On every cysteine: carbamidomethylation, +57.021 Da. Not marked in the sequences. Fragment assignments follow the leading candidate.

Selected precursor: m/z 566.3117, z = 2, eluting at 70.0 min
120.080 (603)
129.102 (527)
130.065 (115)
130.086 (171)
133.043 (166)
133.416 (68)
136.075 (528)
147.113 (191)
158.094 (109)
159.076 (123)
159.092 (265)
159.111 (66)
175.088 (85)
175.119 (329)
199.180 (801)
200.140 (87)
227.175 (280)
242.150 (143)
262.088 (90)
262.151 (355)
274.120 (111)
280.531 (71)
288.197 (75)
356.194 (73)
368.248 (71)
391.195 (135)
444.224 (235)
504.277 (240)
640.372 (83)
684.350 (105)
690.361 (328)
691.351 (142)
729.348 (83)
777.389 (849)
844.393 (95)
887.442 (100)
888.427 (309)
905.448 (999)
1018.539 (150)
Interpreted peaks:
* 175.12 = y(1) +R
* 262.15 = y(2) +S
* 391.20 = y(3) +E
* 504.28 = y(4) +L
* 690.36 = y(5) +W
* 777.39 = y(6) +S
* 905.45 = y(7) +Q
* 1018.54 = y(8) +L
* 227.18 = b(2) +LL
* 158.09 = y(1)-NH3
* 887.44 = y(7)-H2O
* 888.43 = y(7)-NH3
* 444.22 = y(7)-H2O(2+)
* 199.18 = a(2)
* 242.15 = internal-LQ
* 274.12 = internal-SW
* 159.09 = immonium W
Assignment: LLQSWLESR
Probability correct: 99%
Monoisotopic mass: 1130.6084 Da; Explained intensity: 61%; Bonds covered: 8 of 8; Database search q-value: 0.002; Measured neutral mass: 1130.609 Da

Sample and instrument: Digestion enzyme: trypsin. MS used: Q Exactive HF.